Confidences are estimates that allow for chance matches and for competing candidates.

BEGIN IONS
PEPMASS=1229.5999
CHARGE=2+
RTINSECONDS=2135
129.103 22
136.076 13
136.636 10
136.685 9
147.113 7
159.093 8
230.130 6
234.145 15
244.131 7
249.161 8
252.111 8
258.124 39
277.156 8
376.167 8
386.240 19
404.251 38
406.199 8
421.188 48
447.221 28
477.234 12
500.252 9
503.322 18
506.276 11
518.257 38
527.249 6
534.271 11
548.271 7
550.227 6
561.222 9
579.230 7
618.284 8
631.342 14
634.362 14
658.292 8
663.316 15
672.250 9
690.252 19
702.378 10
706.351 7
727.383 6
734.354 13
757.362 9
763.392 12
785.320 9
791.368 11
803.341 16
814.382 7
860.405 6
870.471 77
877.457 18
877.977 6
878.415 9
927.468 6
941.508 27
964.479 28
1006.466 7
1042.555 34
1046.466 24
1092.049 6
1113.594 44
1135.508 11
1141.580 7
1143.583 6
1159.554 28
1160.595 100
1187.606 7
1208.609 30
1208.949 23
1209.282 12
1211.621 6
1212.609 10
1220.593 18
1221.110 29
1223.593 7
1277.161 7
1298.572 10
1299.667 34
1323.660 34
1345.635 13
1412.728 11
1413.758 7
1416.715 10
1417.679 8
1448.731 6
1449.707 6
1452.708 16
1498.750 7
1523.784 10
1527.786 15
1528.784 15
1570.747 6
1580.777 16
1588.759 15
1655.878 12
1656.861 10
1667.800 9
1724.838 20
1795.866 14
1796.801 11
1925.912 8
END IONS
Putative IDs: {"WAYLEAGSGAEYPVSNEMVGISK": "90%"}
Mods: none
Precursor error: +13.4 ppm
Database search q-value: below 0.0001
Observed mass: 2457.185 Da
Peak identities: y1 (147.113), y2 (234.145), y4 (404.251), y5 (503.322), y6 (634.362), y7 (763.392), y8 (877.457), y9 (964.479), y11 (1160.595), y12 (1323.660), y13 (1452.708), y15 (1580.777), y16 (1667.800), y17 (1724.838), y18 (1795.866), b2 (258.124), b3 (421.188), b4 (534.271), b5 (663.316), b6 (734.354), b7 (791.368), b8 (878.415), b10 (1006.466), b11 (1135.508), b12 (1298.572), y1-H2O (129.103), y4-H2O (386.240), y11-NH3 (1143.583), b8-H2O (860.405), a2 (230.130), a4 (506.276), p-H2O++ (1220.593), int YLE (406.199), int AYLE (477.234), int PVSNE (527.249), int PVSNEM (658.292), immonium Y (136.076), immonium W (159.093)

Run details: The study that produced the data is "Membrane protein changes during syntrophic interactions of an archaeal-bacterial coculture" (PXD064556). Species in the dataset: Nitratidesulfovibrio vulgaris str. Hildenborough and Methanococcus maripaludis S2. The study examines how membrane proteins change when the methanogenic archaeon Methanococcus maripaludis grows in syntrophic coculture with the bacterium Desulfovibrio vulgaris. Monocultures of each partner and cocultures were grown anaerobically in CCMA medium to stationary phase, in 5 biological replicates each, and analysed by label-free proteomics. The sample was digested using trypsin. Fragmentation was carried out by HCD, with Orbitrap Exploris 480 as the instrument.